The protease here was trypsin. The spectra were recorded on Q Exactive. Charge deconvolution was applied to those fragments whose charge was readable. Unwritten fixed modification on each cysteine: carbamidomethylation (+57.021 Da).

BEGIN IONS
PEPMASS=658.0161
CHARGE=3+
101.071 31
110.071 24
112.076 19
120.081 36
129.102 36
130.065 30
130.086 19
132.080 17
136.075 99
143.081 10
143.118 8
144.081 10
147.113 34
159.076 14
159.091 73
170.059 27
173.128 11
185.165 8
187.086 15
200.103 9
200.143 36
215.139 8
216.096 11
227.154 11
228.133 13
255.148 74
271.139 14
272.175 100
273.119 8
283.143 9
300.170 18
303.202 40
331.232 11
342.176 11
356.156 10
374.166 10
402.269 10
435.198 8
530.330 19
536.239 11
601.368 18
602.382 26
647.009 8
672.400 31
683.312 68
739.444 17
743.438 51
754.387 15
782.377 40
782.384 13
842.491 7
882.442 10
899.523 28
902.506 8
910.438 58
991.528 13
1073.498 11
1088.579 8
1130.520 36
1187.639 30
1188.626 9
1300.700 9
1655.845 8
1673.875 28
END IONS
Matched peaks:
101.07: imm. Q
120.08: imm. F
129.10: y1-H2O
130.09: y1-NH3
136.08: imm. Y
147.11: y1
228.13: int. GVA
271.14: int. AAQ
331.23: y3
342.18: int. AAAQ
435.20: b3
530.33: y5
536.24: b4
601.37: y6
672.40: y7
683.31: b5
743.44: y8
754.39: a6
782.38: b6
882.44: a7
899.52: y10
910.44: b7
1073.50: b8
1130.52: b9
Peptide candidates:
1) RYDTFVQYGVAAAAQALK: firm
Modifications: none; Formula: C90H138N24O26; Theoretical neutral mass: 1971.0214 Da; Explained intensity: 45%; Backbone bonds with an ion: 13 of 17; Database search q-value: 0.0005; Precursor neutral mass: 1971.026 Da; Order taken from the database: R1-D3, A14-Q15, A16-L17